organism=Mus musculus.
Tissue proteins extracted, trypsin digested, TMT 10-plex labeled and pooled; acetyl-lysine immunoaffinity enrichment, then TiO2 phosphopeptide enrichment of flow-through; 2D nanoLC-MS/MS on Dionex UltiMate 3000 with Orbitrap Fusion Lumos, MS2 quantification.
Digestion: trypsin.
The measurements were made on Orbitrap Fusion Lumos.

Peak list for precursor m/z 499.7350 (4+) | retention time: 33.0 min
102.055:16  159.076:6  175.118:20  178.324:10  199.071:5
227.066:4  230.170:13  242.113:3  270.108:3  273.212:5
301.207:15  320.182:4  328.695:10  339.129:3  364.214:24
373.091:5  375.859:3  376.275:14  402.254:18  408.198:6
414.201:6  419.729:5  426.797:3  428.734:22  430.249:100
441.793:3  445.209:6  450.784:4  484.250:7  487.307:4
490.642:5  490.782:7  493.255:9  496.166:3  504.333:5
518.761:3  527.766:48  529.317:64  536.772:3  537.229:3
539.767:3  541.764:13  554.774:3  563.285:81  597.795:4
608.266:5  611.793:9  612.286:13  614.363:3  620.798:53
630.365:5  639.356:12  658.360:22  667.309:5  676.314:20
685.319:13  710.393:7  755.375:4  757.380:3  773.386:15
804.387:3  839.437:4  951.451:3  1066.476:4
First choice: [TMT6plex]-AEVEDAS[Phospho]EEAPLRDR
Estimated confidence: 99%
Modified residues: a TMT 6/10/11-plex tag on the N-terminus and phosphorylation on S7 | Calculated mass: 1994.9149 Da | Mass error: -2.0 ppm | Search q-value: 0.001 | Source protein: Sarcalumenin (Srl, Q7TQ48) | Protein positions: 20-34 | Observed mass: 1994.911 Da | Peptide ends: one end was not made by the enzyme
Assigned peaks:
- 430.249: b2
- 563.285: y10-H3PO4^2
- 529.317: b3
- 620.798: y11-H3PO4^2
- 527.766: y9-H3PO4^2
- 364.214: y6^2
- 428.734: y7^2
- 658.360: b4
- 175.118: y1
- 402.254: a2
- 102.055: immonium E
- 773.386: b5
- 301.207: b1
- 685.319: y12-H3PO4^2
- 230.170: intact tag
- 639.356: y5-NH3
- 328.695: y5^2
- 493.255: y8^2
- 484.250: y8-H2O^2
- 710.393: y6-NH3
- 630.365: a4
- 419.729: y7-H2O^2
- 273.212: a1
- 755.375: b5-H2O
- 320.182: y5-NH3^2
- 839.437: y7-NH3